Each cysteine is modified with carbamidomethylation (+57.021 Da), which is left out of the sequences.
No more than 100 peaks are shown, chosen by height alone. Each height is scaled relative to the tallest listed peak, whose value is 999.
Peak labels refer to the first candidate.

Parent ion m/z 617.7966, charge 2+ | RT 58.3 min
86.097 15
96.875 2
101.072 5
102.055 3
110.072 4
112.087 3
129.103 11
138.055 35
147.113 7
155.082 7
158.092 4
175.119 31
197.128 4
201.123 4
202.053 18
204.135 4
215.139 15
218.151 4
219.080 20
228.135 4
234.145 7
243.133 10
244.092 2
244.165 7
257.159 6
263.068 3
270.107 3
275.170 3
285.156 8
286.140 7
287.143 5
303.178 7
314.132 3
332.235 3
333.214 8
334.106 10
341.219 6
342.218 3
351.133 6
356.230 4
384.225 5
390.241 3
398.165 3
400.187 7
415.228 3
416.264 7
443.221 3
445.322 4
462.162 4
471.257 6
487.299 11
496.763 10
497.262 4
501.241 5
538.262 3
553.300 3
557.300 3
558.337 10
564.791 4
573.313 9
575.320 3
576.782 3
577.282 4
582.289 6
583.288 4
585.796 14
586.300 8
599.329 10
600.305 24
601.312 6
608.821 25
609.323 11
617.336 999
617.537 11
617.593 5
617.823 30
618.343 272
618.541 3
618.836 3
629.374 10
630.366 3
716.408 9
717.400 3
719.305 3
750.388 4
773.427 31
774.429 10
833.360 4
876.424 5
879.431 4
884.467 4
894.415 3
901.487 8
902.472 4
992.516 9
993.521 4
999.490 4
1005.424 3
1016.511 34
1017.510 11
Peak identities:
y1 +R: 175.119
y2 +Q: 303.178
y3 +L: 416.264
y4 +A: 487.299
y5 +A: 558.337
y6 +A: 629.374
y7 +S: 716.408
y8 +G: 773.427
y9 +Q: 901.487
y10 +D: 1016.511
b2 +AM[Oxidation]: 219.080
b3 +D: 334.106
b4 +Q: 462.162
y1-17: 158.092
y9-17: 884.467
y10-17: 999.490
b2-64: 155.082
b3-64: 270.107
b4-64: 398.165
precursor-64^2: 585.796
internal AALQ: 384.225
imm. L/I: 86.097
imm. Q: 101.072
imm. R-17: 112.087
precursor-64^2+i: 586.300
y8+i: 774.429
y10+i: 1017.510
Plausible peptides:
- AM[Oxidation]DQGSAAALQR - secure
Modified residues: oxidation on M2
Theoretical neutral mass: 1233.5772 Da
Intensity explained: 14%
Measured neutral mass: 1233.579 Da
Stretches of unproven order: A1-M2

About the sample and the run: Digestion: trypsin. Mass spectrometer Q Exactive, fragmentation HCD.